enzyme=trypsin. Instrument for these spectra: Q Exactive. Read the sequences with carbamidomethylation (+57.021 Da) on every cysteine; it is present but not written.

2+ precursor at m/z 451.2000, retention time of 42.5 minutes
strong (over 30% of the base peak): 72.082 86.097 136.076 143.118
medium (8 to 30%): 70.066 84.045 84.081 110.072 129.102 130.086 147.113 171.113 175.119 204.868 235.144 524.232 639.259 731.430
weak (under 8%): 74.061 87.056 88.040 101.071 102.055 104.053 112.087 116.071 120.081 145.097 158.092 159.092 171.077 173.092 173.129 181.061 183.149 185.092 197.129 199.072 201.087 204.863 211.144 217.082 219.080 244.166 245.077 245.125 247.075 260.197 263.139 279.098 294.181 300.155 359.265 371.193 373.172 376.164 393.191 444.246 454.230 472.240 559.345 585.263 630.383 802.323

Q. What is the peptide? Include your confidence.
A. VYDMMSR
Conf.: 0.99

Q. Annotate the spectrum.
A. 72.08 imm(V), 136.08 imm(Y), 639.26 y5, 235.14 a2, 524.23 y4, 175.12 y1, 802.32 y6, 88.04 imm(D), 247.08 int. DM, 393.19 y3, 263.14 b2, 158.09 y1-NH3, 104.05 imm(M), 219.08 int. MS, 376.16 y3-NH3, 112.09 imm(R-NH3), 279.10 int. YD